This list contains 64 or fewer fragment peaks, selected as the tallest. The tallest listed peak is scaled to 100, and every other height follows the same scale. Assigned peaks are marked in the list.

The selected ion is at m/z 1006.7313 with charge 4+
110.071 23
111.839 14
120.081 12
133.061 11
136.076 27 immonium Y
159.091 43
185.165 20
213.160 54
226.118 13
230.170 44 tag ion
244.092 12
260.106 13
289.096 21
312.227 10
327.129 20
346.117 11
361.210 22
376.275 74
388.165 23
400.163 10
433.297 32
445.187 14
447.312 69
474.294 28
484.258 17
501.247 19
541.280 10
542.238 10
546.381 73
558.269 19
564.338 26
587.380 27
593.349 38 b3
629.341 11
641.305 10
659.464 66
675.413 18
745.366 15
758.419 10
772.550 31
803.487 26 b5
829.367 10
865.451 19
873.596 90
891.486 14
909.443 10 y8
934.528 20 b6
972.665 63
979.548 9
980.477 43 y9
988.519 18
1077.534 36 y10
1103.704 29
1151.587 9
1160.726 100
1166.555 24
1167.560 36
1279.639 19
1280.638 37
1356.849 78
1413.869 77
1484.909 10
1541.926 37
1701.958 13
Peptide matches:
  [TMT6plex]-SLYPLMNVDDLYGTLYVPQDGTM[Oxidation]DPAGTC[Carbamidomethyl]TTLTR (50%)
  [TMT6plex]-SLYPLM[Oxidation]NVDDLYGTLYVPQDGTMDPAGTC[Carbamidomethyl]TTLTR (10%)
  another sequence or form (40%)
Precursor neutral mass: 4022.896 Da

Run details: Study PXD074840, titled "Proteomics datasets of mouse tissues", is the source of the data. The sample analysed here came from Mus musculus. Sample conditions: strain: C57BL/6N; sex: male and female mixed in TMT set. Proteins were digested with trypsin. Fragmentation: HCD; instrument: Orbitrap Exploris 240.